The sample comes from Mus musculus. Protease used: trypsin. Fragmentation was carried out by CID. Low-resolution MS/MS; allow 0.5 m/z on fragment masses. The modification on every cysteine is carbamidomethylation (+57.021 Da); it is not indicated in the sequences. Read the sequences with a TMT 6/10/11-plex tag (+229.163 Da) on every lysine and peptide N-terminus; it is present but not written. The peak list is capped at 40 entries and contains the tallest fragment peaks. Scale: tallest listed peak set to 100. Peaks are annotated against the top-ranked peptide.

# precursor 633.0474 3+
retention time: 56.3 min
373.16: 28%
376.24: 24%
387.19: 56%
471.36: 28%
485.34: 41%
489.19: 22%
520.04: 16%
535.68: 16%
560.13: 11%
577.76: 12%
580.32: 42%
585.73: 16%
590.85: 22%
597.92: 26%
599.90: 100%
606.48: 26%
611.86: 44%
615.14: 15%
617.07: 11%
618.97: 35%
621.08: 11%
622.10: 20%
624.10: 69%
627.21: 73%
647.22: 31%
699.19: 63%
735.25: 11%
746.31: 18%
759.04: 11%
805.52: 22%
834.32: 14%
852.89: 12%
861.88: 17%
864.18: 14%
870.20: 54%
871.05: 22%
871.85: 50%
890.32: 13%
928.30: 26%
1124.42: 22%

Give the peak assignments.
489.19  y(5)
699.19  y(7)
928.30  y(9)
1124.42  y(11)
387.19  b(3)++
485.34  b(5)++
535.68  b(6)++
599.90  b(7)++
805.52  b(12)++
861.88  b(13)++
590.85  b(7)-H2O++
852.89  b(13)-H2O++

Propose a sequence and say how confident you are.
1. GKEPVTQPLGGSIR (99%)

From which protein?
Microtubule-associated serine/threonine-protein kinase 4 (Mast4, Q811L6), residues 2229 to 2242.

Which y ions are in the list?
y5, y7, y9 and y11.